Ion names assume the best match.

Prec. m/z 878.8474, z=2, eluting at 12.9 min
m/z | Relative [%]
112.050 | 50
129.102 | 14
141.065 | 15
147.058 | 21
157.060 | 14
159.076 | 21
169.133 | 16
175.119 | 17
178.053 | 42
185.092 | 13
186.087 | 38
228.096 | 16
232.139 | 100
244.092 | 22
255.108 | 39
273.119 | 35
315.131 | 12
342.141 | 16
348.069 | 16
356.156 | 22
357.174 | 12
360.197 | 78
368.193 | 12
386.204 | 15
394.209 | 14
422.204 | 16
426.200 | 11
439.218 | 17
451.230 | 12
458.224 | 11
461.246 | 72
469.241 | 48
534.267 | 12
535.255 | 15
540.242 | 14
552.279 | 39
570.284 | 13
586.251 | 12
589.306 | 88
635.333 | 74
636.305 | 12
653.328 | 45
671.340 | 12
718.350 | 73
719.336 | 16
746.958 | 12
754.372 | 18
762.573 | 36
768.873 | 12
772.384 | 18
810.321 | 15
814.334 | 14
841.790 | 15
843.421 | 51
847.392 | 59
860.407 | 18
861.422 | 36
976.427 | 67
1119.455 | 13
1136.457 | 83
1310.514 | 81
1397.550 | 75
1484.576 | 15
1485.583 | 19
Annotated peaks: 175.12: y1, 232.14: y2, 360.20: y3, 461.25: y4, 589.31: y5, 718.35: y6, 847.39: y7, 976.43: y8, 1136.46: y9, 1310.51: y10, 1397.55: y11, 1484.58: y12, 186.09: b3, 273.12: b4, 1119.46: y9-NH3, 255.11: b4-H2O, 342.14: b5-H2O, 141.07: int(AS-H2O), 159.08: int(AS), 1485.58: y12 iso1
Rank 1: GGASSSC[Propionamide]C[Carbamidomethyl]EEEQTQGR
Conf.: 0.90
Not ruled out: none
Modified residues: propionamide on C7 and carbamidomethylation on C8
Chemical formula: C64H105N23O31S2
Theoretical neutral mass: 1755.6788 Da
Matched intensity: 52%
Bond coverage: 13 of 15
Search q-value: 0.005
From protein: 18S rRNA aminocarboxypropyltransferase (TSR3, Q9UJK0)
Residues: 277-292
Taxon: Homo sapiens
Observed mass: 1755.680 Da
Order not fixed by the main ion series: G1-A3

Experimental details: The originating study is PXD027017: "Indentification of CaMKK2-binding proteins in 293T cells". Source species: Homo sapiens. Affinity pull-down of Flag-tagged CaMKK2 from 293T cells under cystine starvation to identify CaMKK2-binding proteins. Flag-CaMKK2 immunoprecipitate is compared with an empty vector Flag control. Experimental condition: strain: HEK293T; material: cells; genotype: overexpression of Flag-CaMKK2; treatment: pull-down with bait Flag-CaMKK2; extract: anti-Flag immunoprecipitate. Digested with trypsin. Mass spectrometer Q Exactive, fragmentation HCD.